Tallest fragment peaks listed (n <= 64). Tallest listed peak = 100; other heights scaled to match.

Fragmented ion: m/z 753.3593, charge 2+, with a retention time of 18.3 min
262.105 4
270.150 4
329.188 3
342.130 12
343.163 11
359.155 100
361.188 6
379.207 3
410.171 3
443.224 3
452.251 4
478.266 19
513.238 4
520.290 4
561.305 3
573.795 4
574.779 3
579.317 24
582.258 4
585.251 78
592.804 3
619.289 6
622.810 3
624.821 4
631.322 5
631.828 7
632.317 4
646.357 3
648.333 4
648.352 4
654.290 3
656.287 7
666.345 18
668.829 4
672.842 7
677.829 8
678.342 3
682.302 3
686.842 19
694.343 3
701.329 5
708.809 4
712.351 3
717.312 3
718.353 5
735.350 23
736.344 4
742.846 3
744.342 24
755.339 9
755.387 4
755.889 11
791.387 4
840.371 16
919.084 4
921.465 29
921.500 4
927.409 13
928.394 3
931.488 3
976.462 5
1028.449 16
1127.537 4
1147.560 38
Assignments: 262.105 (y2) | 359.155 (y3) | 585.251 (y5) | 656.287 (y6) | 840.371 (y8) | 927.409 (y9) | 1028.449 (y10) | 478.266 (b4) | 579.317 (b5) | 666.345 (b6) | 921.465 (b9) | 1147.560 (b11) | 622.810 (b12++) | 686.842 (b13++) | 342.130 (y3-NH3) | 701.329 (y13-NH3++) | 361.188 (b3-H2O) | 561.305 (b5-H2O) | 648.333 (b6-H2O) | 736.344 (b7-NH3) | 677.829 (b13-H2O++) | 343.163 (int SSPA)
Best match: SKYVTSSPAPEPQD
Chance of being right: 0.98
Close rivals: -
Formula: C65H100N16O25
Monoisotopic mass: 1504.7046 Da
Precursor error: -0.3 ppm
Explained intensity: 67%
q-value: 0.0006
Specificity: one end was not made by the enzyme
Order not shown by the fragments: S1-V4, S7-P8, P10-E11

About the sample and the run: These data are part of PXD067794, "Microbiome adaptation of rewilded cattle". Sample from Bos taurus. Conditions of this sample: material: feces; setting: rewilded free-ranging herd, forest and coastal foraging; extract: microbial cell protein, in-gel tryptic digest. Digestion was done with trypsin. The peptides were measured on timsTOF Pro.